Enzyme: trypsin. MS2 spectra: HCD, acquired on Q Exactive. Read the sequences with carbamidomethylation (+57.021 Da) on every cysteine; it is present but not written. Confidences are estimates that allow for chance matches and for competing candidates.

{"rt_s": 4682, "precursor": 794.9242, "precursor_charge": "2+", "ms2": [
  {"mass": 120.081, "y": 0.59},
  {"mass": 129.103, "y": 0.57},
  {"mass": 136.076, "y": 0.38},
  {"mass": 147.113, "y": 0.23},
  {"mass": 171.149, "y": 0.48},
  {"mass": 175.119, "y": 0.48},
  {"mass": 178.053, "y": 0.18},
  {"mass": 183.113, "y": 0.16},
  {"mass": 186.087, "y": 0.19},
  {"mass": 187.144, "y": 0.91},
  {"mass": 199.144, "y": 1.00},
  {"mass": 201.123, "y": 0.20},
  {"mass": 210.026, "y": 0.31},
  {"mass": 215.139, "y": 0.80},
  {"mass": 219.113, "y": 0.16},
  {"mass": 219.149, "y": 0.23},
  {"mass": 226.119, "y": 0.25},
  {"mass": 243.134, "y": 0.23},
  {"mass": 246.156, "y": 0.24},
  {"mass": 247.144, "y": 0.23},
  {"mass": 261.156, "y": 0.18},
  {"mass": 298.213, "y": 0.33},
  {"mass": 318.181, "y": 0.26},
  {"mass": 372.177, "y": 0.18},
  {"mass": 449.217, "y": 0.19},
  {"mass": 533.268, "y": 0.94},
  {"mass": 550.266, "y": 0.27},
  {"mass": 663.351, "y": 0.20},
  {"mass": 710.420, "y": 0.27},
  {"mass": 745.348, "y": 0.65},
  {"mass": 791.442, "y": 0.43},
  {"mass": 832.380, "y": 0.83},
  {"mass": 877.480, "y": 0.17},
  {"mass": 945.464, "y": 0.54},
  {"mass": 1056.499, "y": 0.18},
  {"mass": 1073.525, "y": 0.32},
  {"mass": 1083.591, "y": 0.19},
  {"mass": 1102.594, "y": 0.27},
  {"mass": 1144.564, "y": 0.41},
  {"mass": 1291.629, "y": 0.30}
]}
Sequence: TLANSPQTLLTGMNK (prob. 0.99)
Modified residues: none
Elemental formula: C67H117N19O23S
Calculated monoisotopic mass: 1587.8290 Da
Mass error: +3.0 ppm
Intensity explained: 25%
Residues whose order the peaks leave open: T1-L2, A3-S5, P6-Q7, T8-L9, G12-M13
Labelled peaks:
  129.103 y1-H2O
  147.113 y1
  187.144 a2
  215.139 b2
  261.156 y2
  449.217 y4
  550.266 y5
  663.351 y6
  877.480 y8
  1102.594 y10